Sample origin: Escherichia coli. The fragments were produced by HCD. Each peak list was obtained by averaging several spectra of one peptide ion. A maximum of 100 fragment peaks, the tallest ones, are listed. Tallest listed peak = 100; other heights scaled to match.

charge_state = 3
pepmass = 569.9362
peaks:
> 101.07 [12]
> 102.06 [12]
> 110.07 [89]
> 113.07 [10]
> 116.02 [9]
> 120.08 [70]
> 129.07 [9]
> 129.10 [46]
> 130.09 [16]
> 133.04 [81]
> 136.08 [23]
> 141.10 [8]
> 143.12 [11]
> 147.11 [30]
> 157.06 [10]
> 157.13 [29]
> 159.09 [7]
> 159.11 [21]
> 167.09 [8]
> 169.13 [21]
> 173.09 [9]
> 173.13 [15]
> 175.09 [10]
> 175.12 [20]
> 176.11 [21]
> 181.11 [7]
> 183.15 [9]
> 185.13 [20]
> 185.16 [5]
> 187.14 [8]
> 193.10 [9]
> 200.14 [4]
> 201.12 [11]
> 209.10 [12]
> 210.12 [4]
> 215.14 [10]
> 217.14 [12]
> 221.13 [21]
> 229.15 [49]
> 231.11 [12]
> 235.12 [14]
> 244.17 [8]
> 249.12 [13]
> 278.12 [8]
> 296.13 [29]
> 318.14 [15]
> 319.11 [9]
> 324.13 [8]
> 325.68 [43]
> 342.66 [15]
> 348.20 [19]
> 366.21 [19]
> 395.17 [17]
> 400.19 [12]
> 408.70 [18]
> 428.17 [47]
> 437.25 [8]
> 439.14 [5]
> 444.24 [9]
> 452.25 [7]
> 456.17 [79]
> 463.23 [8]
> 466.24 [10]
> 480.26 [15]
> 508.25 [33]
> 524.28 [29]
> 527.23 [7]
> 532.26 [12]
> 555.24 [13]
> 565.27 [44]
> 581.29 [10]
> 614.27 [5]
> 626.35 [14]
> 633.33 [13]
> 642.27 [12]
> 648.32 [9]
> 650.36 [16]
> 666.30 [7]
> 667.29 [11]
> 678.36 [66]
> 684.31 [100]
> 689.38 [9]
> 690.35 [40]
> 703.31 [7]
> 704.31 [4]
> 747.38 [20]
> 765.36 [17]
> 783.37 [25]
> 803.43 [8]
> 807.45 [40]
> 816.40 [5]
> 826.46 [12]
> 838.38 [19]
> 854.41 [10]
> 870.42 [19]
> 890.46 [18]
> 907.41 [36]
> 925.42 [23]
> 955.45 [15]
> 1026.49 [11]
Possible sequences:
* AGEHIGIC(cam)SVC(cam)SAHPL: 0.99
From protein: D-tagatose-1,6-bisphosphate aldolase subunit GatZ (gatZ, P0C8J8) | Protein positions: 10-25 | Organism: Escherichia coli | Order taken from the database: A1-G2, E3-H4, P15-L16
Assignments: 101.07: a2, 102.06: imm. E, 110.07: imm. H, 129.07: b2, 133.04: imm. C(cam), 229.15: y2, 278.12: internal-SAH-H2O, 296.13: internal-SAH, 319.11: internal-C(cam)SA, 324.13: internal-GEH, 342.66: y6^2, 348.20: y3-H2O, 366.21: y3, 395.17: b4, 437.25: y4, 456.17: internal-C(cam)SAH, 480.26: a5, 508.25: b5, 524.28: y5, 565.27: b6, 648.32: y12-H2O^2, 650.36: a7, 666.30: y6-H2O, 678.36: b7, 684.31: y6, 765.36: y7-H2O, 783.37: y7, 838.38: b8, 854.41: precursor^2, 870.42: y8, 907.41: b9-H2O, 925.42: b9